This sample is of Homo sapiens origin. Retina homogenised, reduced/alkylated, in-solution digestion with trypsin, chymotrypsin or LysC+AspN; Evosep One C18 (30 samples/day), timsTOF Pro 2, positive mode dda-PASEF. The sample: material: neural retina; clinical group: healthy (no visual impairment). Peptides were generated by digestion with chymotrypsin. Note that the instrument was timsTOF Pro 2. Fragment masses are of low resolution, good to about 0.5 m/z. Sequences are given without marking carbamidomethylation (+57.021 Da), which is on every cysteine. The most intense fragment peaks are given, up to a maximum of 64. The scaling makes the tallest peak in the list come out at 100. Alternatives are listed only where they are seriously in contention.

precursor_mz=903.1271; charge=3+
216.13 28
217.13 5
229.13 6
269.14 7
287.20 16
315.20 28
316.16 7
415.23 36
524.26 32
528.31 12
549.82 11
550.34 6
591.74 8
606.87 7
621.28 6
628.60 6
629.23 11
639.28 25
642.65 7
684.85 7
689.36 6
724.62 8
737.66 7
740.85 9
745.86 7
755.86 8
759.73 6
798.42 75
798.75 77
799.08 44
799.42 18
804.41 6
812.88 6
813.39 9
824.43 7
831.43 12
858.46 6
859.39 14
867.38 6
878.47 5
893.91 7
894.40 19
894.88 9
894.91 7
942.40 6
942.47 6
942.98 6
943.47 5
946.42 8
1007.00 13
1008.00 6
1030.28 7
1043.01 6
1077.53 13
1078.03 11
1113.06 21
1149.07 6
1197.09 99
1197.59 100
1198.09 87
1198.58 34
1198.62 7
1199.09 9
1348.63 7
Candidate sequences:
* SGAVPAAAAQEAVEEDIPIAKERTHF (90%)
Modifications: none
Theoretical neutral mass: 2706.3613 Da
Precursor mass error: -0.7 ppm
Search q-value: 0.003
Protein: Large ribosomal subunit protein bL12m (MRPL12, P52815)
Protein's organism: Homo sapiens
Specificity: one end was not made by the enzyme
Labelled peaks:
216.13 28 b3
217.13 5 none
229.13 6 none
269.14 7 none
287.20 16 a4
315.20 28 b4
316.16 7 none
415.23 36 none
524.26 32 none
528.31 12 none
549.82 11 y9++
550.34 6 none
591.74 8 none
606.87 7 none
621.28 6 none
628.60 6 none
629.23 11 none
639.28 25 none
642.65 7 none
684.85 7 none
689.36 6 y5
724.62 8 none
737.66 7 none
740.85 9 none
745.86 7 none
755.86 8 none
759.73 6 none
798.42 75 none
798.75 77 y22+++
799.08 44 none
799.42 18 none
804.41 6 none
812.88 6 none
813.39 9 none
824.43 7 b10
831.43 12 y23+++
858.46 6 none
859.39 14 none
867.38 6 none
878.47 5 none
893.91 7 none
894.40 19 none
894.88 9 none
894.91 7 none
942.40 6 y16++
942.47 6 none
942.98 6 none
943.47 5 none
946.42 8 none
1007.00 13 y17++
1008.00 6 none
1030.28 7 none
1043.01 6 none
1077.53 13 y19++
1078.03 11 none
1113.06 21 y20++
1149.07 6 none
1197.09 99 none
1197.59 100 y22++
1198.09 87 none
1198.58 34 none
1198.62 7 none
1199.09 9 none
1348.63 7 none